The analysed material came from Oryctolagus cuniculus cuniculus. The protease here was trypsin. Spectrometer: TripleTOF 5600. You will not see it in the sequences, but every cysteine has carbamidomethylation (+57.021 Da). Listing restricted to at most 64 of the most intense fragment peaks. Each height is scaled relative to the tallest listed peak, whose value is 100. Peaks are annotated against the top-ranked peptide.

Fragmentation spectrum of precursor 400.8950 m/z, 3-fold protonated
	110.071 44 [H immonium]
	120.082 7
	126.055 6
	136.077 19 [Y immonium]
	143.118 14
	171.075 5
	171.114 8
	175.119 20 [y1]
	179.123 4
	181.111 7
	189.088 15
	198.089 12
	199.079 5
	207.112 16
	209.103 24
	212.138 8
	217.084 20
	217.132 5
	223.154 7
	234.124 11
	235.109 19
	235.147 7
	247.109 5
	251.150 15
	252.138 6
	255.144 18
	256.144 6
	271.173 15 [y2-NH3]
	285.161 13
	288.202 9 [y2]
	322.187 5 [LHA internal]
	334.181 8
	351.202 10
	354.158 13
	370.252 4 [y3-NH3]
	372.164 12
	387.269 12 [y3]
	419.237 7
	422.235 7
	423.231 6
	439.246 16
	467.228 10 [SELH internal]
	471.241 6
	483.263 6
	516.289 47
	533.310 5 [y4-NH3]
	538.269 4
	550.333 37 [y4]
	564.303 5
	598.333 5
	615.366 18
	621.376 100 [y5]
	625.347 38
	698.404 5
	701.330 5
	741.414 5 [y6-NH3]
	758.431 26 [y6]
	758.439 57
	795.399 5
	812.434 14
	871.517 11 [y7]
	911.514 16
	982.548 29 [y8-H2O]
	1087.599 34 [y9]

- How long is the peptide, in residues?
  It contains 10 residues.

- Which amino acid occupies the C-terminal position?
  R (arginine).

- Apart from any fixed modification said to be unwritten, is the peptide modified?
  Negative.

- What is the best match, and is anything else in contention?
  LSELHAYVLR 0.99

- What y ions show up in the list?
  y1, y2, y3, y4, y5, y6, y7 and y9.

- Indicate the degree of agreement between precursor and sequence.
  Theory gives m/z 400.8960; the error is then -2.6 ppm.